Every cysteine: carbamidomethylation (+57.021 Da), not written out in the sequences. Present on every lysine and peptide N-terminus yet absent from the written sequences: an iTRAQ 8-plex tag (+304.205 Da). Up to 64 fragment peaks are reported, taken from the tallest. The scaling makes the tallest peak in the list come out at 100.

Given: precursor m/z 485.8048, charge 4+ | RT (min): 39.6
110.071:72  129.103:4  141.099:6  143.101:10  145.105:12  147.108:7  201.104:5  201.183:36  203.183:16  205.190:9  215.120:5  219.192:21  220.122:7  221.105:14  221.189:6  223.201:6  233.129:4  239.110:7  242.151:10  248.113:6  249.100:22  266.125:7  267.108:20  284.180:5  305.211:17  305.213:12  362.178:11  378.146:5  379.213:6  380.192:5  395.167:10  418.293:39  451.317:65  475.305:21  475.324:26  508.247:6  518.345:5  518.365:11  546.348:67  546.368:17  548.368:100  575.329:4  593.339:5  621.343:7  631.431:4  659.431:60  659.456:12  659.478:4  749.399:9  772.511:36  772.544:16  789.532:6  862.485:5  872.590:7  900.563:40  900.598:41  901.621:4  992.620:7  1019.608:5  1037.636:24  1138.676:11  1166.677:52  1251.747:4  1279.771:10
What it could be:
1. LGALLQHEIIPK	0.99
Elemental formula: C76[13C]14H154N22[15N]2O22; Calculated monoisotopic mass: 1939.2080 Da; Explained intensity: 67%; Backbone bonds with an ion: 11 of 11; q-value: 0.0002; Order not shown by the fragments: none
What each peak is: {"451.32": "y1 +K", "548.37": "y2 +P", "418.29": "b1 +L", "475.32": "b2 +G", "546.35": "b3 +A", "659.43": "b4 +L", "772.51": "b5 +L", "900.60": "b6 +Q", "1037.64": "b7 +H", "1166.68": "b8 +E", "1279.77": "b9 +I", "1019.61": "b7-H2O", "575.33": "b8-NH3++", "518.37": "a3", "872.59": "a6", "1138.68": "a8", "239.11": "int(HE-CO)", "242.15": "int(LQ)", "249.10": "int(HE-H2O)", "266.13": "int(QH)", "267.11": "int(HE)", "362.18": "int(HEI-H2O)", "380.19": "int(HEI)", "395.17": "int(QHE)", "508.25": "int(LQHE)", "110.07": "H immonium", "305.21": "intact tag"}

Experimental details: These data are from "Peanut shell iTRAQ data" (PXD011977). Organism: Arachis hypogaea. Digest: trypsin. Tandem mass spectra were obtained on TripleTOF 5600.